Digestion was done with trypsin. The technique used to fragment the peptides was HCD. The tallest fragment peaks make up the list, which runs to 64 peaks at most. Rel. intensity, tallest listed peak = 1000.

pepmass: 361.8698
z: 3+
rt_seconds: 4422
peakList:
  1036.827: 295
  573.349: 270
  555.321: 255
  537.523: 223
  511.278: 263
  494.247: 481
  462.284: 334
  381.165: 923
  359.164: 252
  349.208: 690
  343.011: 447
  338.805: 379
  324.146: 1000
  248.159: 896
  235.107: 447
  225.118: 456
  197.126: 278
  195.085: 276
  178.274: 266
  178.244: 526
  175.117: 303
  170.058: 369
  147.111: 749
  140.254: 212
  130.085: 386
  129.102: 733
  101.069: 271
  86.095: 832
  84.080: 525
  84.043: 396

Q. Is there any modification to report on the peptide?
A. Modifications to report: none.

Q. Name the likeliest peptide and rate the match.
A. WHGLQLTTK
How sure: 99%

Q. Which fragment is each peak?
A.
324.146: b2
381.165: b3
248.159: y2
86.095: immonium L/I
147.111: y1
129.102: y1-H2O
349.208: y3
84.080: immonium K-NH3
494.247: b4
84.043: immonium Q-NH3
130.085: y1-NH3
462.284: y4
195.085: int(HG)
101.069: immonium Q

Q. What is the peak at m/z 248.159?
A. m/z 248.159: y2, the last 2 residues (TK), charge 1+.